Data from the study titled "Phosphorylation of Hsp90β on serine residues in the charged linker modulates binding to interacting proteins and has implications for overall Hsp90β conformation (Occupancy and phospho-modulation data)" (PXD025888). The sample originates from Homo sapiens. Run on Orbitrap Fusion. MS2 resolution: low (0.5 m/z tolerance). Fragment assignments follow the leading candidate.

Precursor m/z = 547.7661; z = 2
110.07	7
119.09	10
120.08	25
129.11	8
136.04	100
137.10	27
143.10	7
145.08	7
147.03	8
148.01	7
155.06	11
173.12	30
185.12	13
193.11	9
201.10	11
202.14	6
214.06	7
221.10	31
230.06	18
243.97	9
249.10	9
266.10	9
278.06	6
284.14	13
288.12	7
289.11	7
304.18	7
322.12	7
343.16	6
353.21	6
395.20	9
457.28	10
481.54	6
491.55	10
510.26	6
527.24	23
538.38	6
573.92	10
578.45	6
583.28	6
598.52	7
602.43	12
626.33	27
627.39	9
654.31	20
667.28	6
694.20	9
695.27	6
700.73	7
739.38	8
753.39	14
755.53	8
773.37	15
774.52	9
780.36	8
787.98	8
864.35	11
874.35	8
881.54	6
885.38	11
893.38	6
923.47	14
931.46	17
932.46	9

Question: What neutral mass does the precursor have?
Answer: 1093.518 Da = 2 × (m/z − 1.00728).

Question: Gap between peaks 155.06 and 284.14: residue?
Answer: Gap of 129.08 observed, consistent with residue mass 129.04 for glutamate (E).

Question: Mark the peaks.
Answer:
Imm-F	120.08
y1	155.06
a2	193.11
b2	221.10
y2-H2O	266.10
y2	284.14
b3-H2O	304.18
b3	322.12
y3-H2O	395.20
y4-NH3	510.26
y4	527.24
y5	626.33
y5 iso1	627.39
a6	654.31
y6	773.37
y6 iso1	774.52
y7	874.35
y8	931.46
y8 iso1	932.46

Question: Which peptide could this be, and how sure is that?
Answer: YGTFVNEEK[Label:13C(6)15N(2)] (confidence 0.99)

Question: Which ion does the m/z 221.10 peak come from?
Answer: mz=221.10; ion=b2; description=the first 2 residues (YG), charge 1+

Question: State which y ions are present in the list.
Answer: y1, y2, y4, y5, y6, y7 and y8.